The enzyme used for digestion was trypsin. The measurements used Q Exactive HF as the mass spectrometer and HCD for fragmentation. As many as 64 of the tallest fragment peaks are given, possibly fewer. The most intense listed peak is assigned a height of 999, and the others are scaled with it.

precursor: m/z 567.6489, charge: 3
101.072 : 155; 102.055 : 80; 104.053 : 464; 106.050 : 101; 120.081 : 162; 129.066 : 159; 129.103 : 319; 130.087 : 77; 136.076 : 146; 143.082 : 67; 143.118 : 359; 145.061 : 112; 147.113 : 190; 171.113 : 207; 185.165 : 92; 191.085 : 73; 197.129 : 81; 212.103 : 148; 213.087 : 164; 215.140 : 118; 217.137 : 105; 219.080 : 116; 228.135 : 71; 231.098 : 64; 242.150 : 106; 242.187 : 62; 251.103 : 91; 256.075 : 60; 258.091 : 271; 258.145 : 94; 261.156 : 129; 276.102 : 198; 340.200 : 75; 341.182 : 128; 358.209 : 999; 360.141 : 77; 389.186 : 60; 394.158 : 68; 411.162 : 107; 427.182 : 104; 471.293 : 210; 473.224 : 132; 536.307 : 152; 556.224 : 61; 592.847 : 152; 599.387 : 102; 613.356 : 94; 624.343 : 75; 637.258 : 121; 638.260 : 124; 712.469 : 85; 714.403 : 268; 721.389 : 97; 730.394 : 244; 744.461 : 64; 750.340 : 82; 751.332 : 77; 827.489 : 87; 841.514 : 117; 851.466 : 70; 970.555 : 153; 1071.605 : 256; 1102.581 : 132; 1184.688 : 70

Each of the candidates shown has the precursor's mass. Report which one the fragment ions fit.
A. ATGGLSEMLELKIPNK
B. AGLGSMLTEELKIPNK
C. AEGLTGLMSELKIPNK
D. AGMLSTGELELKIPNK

AGLGSMLTEELKIPNK, listed as B.

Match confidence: confident
Assigned peaks:
y1: 147.113
y2: 261.156
y3: 358.209
y4: 471.293
y5: 599.387
y6: 712.469
y7: 841.514
y8: 970.555
y9: 1071.605
y9^2: 536.307
y10: 1184.688
y10^2: 592.847
y13^2: 730.394
b2: 129.066
b3: 242.150
y1-18: 129.103
y1-17: 130.087
y3-18: 340.200
y3-17: 341.182
y13-18^2: 721.389
a2: 101.072
internal-GL-28: 143.118
internal-GS: 145.061
internal-GL: 171.113
internal-SM-28: 191.085
internal-LT-18: 197.129
internal-PN: 212.103
internal-TE-18: 213.087
internal-LT: 215.140
internal-SM: 219.080
internal-GLG: 228.135
internal-TE: 231.098
internal-LK: 242.187
internal-GSM-18: 258.091
internal-LGS: 258.145
internal-GSM: 276.102
internal-TEE: 360.141
internal-LGSM: 389.186
internal-LTEE: 473.224
imm(E): 102.055
imm(M): 104.053